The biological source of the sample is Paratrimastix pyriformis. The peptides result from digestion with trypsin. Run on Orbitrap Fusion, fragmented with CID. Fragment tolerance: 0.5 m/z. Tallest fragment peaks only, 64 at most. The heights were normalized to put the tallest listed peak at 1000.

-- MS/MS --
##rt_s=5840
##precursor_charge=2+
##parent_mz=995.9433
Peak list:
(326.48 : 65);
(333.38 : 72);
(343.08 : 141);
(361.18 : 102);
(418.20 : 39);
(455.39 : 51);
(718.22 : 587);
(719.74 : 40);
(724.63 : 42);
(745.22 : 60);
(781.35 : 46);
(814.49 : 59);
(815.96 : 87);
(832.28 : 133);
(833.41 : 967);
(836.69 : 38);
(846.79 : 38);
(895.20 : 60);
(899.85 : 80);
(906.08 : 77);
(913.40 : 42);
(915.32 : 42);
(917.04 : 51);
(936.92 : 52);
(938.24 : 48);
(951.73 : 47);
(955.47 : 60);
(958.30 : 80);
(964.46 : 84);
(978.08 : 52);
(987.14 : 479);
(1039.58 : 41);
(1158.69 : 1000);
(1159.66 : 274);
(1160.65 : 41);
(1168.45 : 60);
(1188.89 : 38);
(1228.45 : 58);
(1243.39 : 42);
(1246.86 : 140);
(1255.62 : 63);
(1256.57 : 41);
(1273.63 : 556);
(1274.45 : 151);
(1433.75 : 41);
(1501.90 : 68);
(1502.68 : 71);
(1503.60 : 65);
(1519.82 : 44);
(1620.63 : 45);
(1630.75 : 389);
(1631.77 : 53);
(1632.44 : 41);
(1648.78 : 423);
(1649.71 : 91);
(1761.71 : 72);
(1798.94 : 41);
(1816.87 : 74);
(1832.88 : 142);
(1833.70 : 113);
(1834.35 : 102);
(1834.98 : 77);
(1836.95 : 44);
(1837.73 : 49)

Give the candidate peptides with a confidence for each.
{"(tmt)-MGANDDYYSWSEPAR": "confident, 99%"}

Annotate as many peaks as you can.
m/z 343.08: y3+
m/z 832.28: y7+
m/z 1158.69: y9+
m/z 1273.63: y10+
m/z 1630.75: y14+
m/z 815.96: y14++
m/z 361.18: b1+
m/z 418.20: b2+
m/z 718.22: b5+
m/z 833.41: b6+
m/z 1246.86: b9+
m/z 1519.82: b11+
m/z 1648.78: b12+
m/z 1816.87: b14+
m/z 455.39: y4-NH3+
m/z 814.49: y7-H2O+
m/z 1255.62: y10-H2O+
m/z 1228.45: b9-H2O+
m/z 1501.90: b11-H2O+
m/z 1798.94: b14-H2O+
m/z 333.38: a1+
m/z 987.14: precursor-H2O++
m/z 1274.45: y10+ isotope
m/z 1649.71: b12+ isotope

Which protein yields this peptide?
DNA double-strand break repair Rad50 ATPase (PAPYR_5885, A0ABQ8UKV2), residues 1453 to 1467.

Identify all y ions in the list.
y3, y7, y9, y10 and y14.

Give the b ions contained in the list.
b1, b2, b5, b6, b9, b11, b12 and b14.